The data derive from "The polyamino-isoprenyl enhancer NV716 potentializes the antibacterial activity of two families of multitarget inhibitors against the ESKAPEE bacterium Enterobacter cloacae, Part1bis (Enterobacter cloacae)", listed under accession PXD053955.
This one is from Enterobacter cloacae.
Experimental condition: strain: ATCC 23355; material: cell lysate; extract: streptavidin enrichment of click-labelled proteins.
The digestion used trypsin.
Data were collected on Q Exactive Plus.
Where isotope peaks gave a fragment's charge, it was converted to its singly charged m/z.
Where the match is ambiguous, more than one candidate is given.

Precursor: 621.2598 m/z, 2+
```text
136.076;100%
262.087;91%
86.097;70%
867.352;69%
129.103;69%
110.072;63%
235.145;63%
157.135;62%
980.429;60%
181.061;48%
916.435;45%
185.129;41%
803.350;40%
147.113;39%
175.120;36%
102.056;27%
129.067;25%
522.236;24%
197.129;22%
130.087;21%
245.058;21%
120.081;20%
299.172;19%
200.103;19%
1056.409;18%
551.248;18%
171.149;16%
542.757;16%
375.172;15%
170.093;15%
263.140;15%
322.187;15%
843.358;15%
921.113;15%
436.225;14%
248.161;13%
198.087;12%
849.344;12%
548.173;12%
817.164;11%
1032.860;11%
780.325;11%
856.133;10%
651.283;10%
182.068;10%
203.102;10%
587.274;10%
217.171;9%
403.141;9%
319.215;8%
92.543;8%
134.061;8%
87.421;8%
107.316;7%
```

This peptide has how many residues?
It contains 10 residues.

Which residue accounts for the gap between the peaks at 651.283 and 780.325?
The two peaks differ by 129.042; this matches glutamate (E), residue mass 129.043.

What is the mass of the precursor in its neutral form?
Take the m/z, subtract 1.00728, multiply what remains by 2, and you get 1240.505 Da.

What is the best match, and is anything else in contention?
NM(ox)LSEEAM(ox)ER (99%)

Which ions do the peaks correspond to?
86.097 is imm. L/I; 102.056 is imm. E; 175.120 is y1; 198.087 is b2-CH4SO; 245.058 is b2-NH3; 262.087 is b2; 375.172 is b3; 522.236 is y4; 651.283 is y5; 780.325 is y6; 849.344 is y7-H2O; 867.352 is y7; 980.429 is y8

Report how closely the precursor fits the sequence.
Calculated m/z: 621.2605; error: -1.1 ppm.

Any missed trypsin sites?
Missed cleavages: none.

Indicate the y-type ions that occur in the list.
y1, y4, y5, y6, y7 and y8.